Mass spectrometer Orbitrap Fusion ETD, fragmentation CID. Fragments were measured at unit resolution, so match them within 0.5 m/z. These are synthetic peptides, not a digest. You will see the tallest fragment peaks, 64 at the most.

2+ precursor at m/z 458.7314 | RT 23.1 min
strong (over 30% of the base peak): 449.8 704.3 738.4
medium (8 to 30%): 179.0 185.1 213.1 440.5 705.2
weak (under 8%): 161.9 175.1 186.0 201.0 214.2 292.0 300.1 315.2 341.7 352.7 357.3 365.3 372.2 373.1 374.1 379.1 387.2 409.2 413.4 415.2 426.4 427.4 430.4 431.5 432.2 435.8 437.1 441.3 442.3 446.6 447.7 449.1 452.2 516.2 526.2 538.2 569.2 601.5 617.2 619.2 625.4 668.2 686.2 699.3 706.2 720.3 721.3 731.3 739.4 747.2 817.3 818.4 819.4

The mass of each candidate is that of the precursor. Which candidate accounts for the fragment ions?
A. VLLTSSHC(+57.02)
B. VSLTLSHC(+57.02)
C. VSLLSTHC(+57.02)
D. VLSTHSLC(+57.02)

D.

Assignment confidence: 99%
Assigned peaks: y1 = 179.0, y5 = 617.2, y6 = 704.3, y6^2 = 352.7, y7 = 817.3, y7^2 = 409.2, b2 = 213.1, b5 = 538.2, b7 = 738.4, y1-NH3 = 161.9, y6-H2O = 686.2, b7-H2O = 720.3, a2 = 185.1, a4 = 373.1, prec-H2O^2 = 449.8, y6+i = 705.2, b7-H2O+i = 721.3, b7+i = 739.4, y7+i = 818.4